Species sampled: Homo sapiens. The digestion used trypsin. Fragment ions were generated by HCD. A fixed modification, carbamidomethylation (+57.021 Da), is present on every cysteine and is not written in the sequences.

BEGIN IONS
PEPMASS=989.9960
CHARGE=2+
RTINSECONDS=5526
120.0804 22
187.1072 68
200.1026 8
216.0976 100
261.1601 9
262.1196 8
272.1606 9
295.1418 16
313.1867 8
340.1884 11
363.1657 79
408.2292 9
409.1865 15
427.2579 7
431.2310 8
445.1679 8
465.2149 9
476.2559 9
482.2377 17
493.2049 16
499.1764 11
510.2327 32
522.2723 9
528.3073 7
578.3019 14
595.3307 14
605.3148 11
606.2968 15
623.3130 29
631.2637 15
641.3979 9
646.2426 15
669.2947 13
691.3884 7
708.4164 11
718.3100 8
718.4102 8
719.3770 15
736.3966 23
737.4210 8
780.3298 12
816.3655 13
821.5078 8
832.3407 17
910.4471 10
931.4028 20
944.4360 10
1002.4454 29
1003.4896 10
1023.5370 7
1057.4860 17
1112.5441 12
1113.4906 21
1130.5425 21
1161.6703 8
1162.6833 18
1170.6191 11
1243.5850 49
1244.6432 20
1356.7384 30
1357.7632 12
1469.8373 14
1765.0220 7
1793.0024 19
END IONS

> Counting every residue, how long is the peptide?
The peptide is 17 residues long.

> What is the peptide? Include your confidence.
{"TNFFLLLQAVNSHCFPA": "near certain"}

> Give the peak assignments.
[(216.0976, "b2"), (363.1657, "b3"), (187.1072, "y2"), (1243.5850, "y11"), (510.2327, "b4"), (1002.4454, "y9"), (623.3130, "b5"), (736.3966, "b6"), (120.0804, "imm. F"), (931.4028, "y8"), (482.2377, "a4"), (832.3407, "y7"), (493.2049, "b4-NH3"), (295.1418, "int. FF"), (606.2968, "b5-NH3"), (719.3770, "b6-NH3"), (631.2637, "y5"), (409.1865, "int. NFF"), (595.3307, "a5"), (499.1764, "int. NSHC"), (708.4164, "a6"), (605.3148, "b5-H2O"), (408.2292, "int. FFL"), (261.1601, "int. FL"), (522.2723, "int. NFFL"), (200.1026, "int. QA"), (262.1196, "int. NF"), (313.1867, "int. LQA"), (445.1679, "int. HCF")]

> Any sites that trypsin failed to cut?
Count: 0.

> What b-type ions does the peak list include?
b2, b3, b4, b5 and b6.

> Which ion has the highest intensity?
m/z 216.0976 represents b2, namely the first 2 residues (TN), charge 1+.